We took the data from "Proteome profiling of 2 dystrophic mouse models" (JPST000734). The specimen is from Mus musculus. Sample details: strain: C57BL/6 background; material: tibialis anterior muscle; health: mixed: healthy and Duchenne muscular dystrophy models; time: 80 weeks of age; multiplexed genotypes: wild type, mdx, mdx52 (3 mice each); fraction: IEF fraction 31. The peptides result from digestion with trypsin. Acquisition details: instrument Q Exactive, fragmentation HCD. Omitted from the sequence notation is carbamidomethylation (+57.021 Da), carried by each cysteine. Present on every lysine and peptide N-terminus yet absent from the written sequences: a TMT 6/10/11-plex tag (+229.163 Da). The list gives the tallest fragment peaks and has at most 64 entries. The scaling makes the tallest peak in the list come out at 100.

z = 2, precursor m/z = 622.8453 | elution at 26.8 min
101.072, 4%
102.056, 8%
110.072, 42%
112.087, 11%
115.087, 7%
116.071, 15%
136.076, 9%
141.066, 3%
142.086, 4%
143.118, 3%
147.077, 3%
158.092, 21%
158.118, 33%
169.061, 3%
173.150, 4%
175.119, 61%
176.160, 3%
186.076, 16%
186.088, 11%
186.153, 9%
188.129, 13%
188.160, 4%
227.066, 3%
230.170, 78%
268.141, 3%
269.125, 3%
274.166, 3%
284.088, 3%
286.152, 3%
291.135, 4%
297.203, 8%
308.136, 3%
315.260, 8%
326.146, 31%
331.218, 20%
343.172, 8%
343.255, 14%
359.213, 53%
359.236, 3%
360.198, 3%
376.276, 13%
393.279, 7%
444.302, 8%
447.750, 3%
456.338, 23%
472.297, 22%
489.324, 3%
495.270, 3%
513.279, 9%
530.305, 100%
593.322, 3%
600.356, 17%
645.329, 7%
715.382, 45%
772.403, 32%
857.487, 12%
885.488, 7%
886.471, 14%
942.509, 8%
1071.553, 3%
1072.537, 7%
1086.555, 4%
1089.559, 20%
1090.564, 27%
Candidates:
#1 ELQDGIGQR	99%
Modified residues: only the fixed ones; Formula: C49[13C]4H90N15[15N]O18; Monoisotopic mass: 1243.6724 Da; Precursor error: +3.0 ppm; Explained intensity: 59%; Backbone bonds with an ion: 8 of 8; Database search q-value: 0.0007; Source protein: Dystrophin (Dmd, P11531); Location: 2149-2157; Protein's organism: Mus musculus; Observed mass: 1243.676 Da; Order taken from the database: none
Explained peaks: 175.119 -> y1, 360.198 -> y3, 530.305 -> y5, 645.329 -> y6, 886.471 -> y8, 359.213 -> b1, 472.297 -> b2, 600.356 -> b3, 715.382 -> b4, 772.403 -> b5, 885.488 -> b6, 942.509 -> b7, 158.092 -> y1-NH3, 286.152 -> y2-NH3, 343.172 -> y3-NH3, 513.279 -> y5-NH3, 331.218 -> a1, 444.302 -> a2, 186.088 -> int(GQ), 101.072 -> immonium Q, 102.056 -> immonium E, 112.087 -> immonium R-NH3, 230.170 -> whole tag